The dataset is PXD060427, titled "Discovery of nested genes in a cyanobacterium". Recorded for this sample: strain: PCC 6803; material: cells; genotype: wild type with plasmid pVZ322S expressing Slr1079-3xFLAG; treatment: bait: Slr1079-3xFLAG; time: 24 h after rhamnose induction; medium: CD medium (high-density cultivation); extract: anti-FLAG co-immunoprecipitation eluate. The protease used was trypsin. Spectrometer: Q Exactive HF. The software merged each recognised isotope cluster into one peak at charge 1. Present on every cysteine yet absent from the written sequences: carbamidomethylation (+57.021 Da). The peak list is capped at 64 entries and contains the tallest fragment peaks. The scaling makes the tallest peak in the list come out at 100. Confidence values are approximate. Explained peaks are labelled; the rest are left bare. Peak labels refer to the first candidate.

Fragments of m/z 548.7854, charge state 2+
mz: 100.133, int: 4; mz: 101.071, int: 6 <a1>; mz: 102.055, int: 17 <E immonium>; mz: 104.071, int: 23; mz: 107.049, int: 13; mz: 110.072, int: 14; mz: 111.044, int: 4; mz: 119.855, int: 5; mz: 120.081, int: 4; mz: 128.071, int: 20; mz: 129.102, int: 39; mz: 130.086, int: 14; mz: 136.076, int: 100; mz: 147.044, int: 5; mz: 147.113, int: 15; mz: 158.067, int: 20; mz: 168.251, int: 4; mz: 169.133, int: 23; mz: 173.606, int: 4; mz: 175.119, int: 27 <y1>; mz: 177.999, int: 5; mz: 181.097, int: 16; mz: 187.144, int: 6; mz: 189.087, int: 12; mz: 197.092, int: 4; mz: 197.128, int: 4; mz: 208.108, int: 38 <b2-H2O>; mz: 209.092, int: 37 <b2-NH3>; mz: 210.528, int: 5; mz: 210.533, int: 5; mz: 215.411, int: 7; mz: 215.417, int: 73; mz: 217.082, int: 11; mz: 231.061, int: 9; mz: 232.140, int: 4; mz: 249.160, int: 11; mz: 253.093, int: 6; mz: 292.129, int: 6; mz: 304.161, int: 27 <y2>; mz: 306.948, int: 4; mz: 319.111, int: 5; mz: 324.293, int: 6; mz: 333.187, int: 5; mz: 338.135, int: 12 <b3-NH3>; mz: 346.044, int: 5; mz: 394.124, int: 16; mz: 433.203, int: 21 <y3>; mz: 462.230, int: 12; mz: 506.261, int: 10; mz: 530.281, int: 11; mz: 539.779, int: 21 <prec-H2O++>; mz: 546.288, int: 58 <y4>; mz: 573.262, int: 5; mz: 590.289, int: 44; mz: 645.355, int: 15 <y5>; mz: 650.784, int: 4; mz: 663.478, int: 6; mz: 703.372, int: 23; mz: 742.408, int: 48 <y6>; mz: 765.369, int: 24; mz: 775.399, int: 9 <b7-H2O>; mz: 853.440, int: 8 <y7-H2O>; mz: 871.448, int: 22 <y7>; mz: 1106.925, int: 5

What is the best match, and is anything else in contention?
QPEPVLEER
Confidence in the match: very strong

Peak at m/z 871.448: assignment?
The peak at m/z 871.448 is assigned to y7, which represents the last 7 residues (EPVLEER), charge 1+.

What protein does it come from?
Slr1220 protein (slr1220, P73463), residues 216 to 224.